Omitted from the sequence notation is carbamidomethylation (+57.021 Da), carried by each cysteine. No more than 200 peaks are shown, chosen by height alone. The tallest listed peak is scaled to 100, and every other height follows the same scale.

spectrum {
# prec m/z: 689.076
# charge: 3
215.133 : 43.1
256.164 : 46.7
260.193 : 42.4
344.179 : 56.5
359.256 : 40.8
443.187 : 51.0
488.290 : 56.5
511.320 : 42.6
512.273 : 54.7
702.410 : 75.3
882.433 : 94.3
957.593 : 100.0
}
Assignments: 260.193 -> y2; 359.256 -> y3; 488.290 -> y4; 702.410 -> y6; 957.593 -> y9; 256.164 -> b3; 882.433 -> b9; 215.133 -> internal LT; 344.179 -> internal TLE
First choice: ALAIAQQADIIAALTLEVLK [good]
Modifications: none; Elemental formula: C94H165N23O28; Calculated mass: 2064.2194 Da; Explained intensity: 79%; From protein: Histidine ammonia-lyase (HAL, A0A671U271); Location: 353-372; Residues the ladder does not order: A1-A3, I4-D9, A12-L14, T15-L16, L19-K20

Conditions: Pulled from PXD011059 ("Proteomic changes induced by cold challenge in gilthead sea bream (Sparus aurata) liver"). The sample analysed here came from Sparus aurata. The study examines how liver protein abundance in juvenile gilthead sea bream changes when water temperature drops, mimicking winter conditions. Fish in recirculating aquaculture tanks were cooled from 18 °C to 11 °C over 4 weeks, then held at 11 °C for 4 more weeks. Livers were sampled at the start (t0), end of cooling (t1) and end of cold maintenance (t2), pooled in three pools of three fish per time point, and analysed by label-free shotgun proteomics with two technical replicates. Sample conditions: material: liver (pool of three fish); time: t0 (start, 18 °C); medium: experimental feed formulation; setting: recirculating aquaculture system tanks; extract: urea/thiourea/CHAPS protein extract, filter-aided tryptic digest. Cleavage enzyme: trypsin. The data come from Q-Tof Ultima.